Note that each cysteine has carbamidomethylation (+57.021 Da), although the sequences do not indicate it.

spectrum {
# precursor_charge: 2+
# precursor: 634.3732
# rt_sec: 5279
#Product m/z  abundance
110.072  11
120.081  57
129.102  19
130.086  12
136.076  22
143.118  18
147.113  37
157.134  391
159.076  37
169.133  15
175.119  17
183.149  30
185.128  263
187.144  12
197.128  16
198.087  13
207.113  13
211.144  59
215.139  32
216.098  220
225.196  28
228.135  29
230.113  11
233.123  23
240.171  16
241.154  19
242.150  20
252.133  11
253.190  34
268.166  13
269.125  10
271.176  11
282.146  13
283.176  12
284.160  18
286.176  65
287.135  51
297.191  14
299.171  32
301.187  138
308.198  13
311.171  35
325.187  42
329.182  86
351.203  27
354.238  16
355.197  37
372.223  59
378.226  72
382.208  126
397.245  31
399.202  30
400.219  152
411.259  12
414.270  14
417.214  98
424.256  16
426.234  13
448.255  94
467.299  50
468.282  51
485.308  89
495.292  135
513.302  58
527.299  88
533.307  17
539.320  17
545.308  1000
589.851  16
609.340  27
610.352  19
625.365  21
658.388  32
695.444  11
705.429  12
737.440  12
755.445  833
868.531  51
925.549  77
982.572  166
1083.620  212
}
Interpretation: ALTGGLPLPPGFK
Certainty: firm
PTMs: none | Chemical formula: C61H98N14O15 | Monoisotopic mass: 1266.7336 Da | Precursor mass error: -1.4 ppm | Intensity explained: 82% | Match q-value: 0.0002 | Measured neutral mass: 1266.732 Da | Residues the ladder does not order: A1-L2, G11-F12
Assignments: F immonium = 120.081, y1-H2O = 129.102, y1-NH3 = 130.086, y1 = 147.113, a2 = 157.134, int. TG = 159.076, int. LP-CO = 183.149, b2 = 185.128, int. LT-CO = 187.144, int. LT-H2O = 197.128, int. TGG-H2O = 198.087, int. LP = 211.144, int. LT = 215.139, int. TGG = 216.098, int. GGL = 228.135, int. PPG = 252.133, b3-H2O = 268.166, b3 = 286.176, int. PLP = 308.198, b4-H2O = 325.187, int. LTGG = 329.182, y3 = 351.203, a5 = 372.223, y7++ = 378.226, b5-H2O = 382.208, int. PPGF = 399.202, b5 = 400.219, y4 = 448.255, a6 = 485.308, b6-H2O = 495.292, b6 = 513.302, y11-H2O++ = 533.307, y5 = 545.308, y12-H2O++ = 589.851, int. PLPPGF = 609.340, b7 = 610.352, precursor-H2O++ = 625.365, y6 = 658.388, b8-H2O = 705.429, y7 = 755.445, y8 = 868.531, y9 = 925.549, y10 = 982.572, y11 = 1083.620

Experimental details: Derived from Methylocystis hydrogenophila. Sample details: strain: SC2; material: cells. The protein sample was treated with trypsin for digestion. The spectra were recorded on Q Exactive.